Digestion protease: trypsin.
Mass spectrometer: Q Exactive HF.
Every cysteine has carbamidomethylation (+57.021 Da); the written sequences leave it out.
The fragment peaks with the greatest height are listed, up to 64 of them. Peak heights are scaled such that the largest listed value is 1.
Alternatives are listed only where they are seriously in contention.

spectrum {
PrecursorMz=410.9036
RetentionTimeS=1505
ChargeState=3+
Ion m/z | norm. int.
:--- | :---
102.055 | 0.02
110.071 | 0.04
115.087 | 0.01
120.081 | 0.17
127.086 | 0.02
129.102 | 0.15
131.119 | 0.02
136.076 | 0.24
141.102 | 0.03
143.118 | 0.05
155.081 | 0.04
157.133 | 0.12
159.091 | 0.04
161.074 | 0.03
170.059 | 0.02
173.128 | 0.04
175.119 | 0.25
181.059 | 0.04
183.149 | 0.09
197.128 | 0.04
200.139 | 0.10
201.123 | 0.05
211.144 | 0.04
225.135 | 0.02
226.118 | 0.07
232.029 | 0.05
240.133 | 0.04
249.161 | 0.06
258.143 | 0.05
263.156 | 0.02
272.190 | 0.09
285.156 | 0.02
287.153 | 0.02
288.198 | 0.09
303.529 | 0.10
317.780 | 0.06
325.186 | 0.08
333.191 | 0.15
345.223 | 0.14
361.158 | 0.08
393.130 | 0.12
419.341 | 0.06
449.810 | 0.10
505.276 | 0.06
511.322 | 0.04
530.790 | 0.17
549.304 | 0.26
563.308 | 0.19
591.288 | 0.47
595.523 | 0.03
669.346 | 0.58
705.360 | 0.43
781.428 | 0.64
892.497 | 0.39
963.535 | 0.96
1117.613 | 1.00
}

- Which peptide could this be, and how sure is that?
  LGPAAYDVLRR - 0.98

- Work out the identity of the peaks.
  immonium Y at 136.076 | a2 at 143.118 | y1 at 175.119 | GPA internal at 226.118 | PAA internal at 240.133 | y4^2 at 272.190 | y9^2 at 530.790 | y7 at 892.497 | y8 at 963.535 | y10 at 1117.613

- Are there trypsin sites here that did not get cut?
  1 missed: after R10.

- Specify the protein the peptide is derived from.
  Peptide-methionine (R)-S-oxide reductase (MSRB1, V9P7H6), residues 88 to 98.

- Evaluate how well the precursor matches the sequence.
  The error is +0.7 ppm relative to the theoretical m/z of 410.9033.

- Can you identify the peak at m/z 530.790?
  Peak at m/z 530.790, assigned y9^2: the last 9 residues (PAAYDVLRR), charge 2+.